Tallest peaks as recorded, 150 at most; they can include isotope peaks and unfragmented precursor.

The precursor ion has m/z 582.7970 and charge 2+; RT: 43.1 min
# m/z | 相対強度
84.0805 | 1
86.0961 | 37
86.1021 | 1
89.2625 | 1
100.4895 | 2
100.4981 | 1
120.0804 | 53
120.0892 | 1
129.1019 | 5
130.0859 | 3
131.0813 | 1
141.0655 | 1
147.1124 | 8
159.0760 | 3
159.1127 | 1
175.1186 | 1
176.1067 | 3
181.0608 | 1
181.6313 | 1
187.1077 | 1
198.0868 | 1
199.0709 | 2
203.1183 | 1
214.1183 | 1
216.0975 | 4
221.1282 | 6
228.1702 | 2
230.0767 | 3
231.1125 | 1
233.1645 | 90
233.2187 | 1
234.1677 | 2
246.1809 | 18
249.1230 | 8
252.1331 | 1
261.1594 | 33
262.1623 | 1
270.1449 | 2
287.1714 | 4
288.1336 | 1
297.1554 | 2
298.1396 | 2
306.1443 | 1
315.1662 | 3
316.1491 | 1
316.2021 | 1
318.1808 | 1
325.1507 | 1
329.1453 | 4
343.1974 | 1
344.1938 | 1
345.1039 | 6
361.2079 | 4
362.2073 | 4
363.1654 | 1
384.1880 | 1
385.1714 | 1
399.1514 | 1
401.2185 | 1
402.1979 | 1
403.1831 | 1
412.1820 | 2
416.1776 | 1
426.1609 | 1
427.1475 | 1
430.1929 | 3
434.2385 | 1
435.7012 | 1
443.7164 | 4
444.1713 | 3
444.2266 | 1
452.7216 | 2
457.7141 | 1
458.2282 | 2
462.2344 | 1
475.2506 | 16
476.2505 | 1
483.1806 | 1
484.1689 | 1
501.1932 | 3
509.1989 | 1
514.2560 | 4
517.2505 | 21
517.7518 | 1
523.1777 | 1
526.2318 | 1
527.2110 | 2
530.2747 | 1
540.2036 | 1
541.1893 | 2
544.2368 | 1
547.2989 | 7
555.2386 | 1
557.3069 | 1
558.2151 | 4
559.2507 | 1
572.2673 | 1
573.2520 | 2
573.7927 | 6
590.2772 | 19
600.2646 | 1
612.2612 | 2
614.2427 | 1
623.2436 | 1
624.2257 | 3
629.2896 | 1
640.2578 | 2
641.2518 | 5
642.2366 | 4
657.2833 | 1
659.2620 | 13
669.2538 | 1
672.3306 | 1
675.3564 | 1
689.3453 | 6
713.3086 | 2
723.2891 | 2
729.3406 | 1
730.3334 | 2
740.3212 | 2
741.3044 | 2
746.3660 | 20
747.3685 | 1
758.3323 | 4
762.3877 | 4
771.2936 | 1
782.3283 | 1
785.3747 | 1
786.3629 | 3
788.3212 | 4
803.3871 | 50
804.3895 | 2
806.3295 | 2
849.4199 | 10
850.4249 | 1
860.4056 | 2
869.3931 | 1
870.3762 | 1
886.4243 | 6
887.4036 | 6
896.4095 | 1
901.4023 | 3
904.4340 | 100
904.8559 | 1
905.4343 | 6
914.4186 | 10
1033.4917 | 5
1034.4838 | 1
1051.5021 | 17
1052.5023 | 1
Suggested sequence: IFTGGVDNDVK (almost certain)
Modified residues: none | Molecular formula: C51H81N13O18 | Theoretical neutral mass: 1163.5823 Da | Error: -2.4 ppm | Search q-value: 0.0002 | Measured neutral mass: 1163.579 Da | Residues whose order the peaks leave open: none
What each peak is: immonium K-NH3 at 84.0805, immonium L/I at 86.0961, immonium F at 120.0804, y1-H2O at 129.1019, y1-NH3 at 130.0859, int TG-CO at 131.0813, int TG-H2O at 141.0655, y1 at 147.1124, int TG at 159.0760, int TGG-H2O at 198.0868, int GGV at 214.1183, int TGG at 216.0975, int FT-CO at 221.1282, y2-H2O at 228.1702, int DN at 230.0767, int FT-H2O at 231.1125, a2 at 233.1645, a2 isotope at 234.1677, y2 at 246.1809, int FT at 249.1230, b2 at 261.1594, b2 isotope at 262.1623, int FTG-H2O at 288.1336, int FTG at 306.1443, int TGGV at 315.1662, int VDN at 329.1453, y3-H2O at 343.1974, b3-H2O at 344.1938, int DND at 345.1039, y3 at 361.2079, int FTGG at 363.1654, b4-H2O at 401.2185, y8 2+ at 402.1979, y9-H2O 2+ at 443.7164, int VDND at 444.1713, y9 2+ at 452.7216, y4-NH3 at 458.2282, y4 at 475.2506, y4 isotope at 476.2505, y10-H2O 2+ at 517.2505, y10-H2O 2+ isotope at 517.7518, b6-H2O at 557.3069, y5-H2O at 572.2673, y5-NH3 at 573.2520, p-H2O 2+ at 573.7927, y5 at 590.2772, b7-H2O at 672.3306, y6 at 689.3453, y7-NH3 at 729.3406, y7 at 746.3660, y7 isotope at 747.3685, y8-H2O at 785.3747, y8 at 803.3871, y8 isotope at 804.3895, y9-H2O at 886.4243, y9-NH3 at 887.4036, b9-H2O at 901.4023, y9 at 904.4340, y9 isotope at 905.4343, y10-H2O at 1033.4917, y10 at 1051.5021, y10 isotope at 1052.5023

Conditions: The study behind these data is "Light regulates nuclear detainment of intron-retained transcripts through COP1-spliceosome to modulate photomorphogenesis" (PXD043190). Source species: Arabidopsis thaliana. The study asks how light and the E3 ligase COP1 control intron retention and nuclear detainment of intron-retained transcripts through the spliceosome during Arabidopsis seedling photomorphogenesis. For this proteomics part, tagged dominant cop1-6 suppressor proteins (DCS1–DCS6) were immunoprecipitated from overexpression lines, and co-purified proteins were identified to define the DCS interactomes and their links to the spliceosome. Sample details: genotype: DCS3 overexpression (HA tag); treatment: immunoprecipitation bait DCS3 (HA tag). The protease here was trypsin. Spectra were acquired by HCD fragmentation; the instrument was Orbitrap Fusion.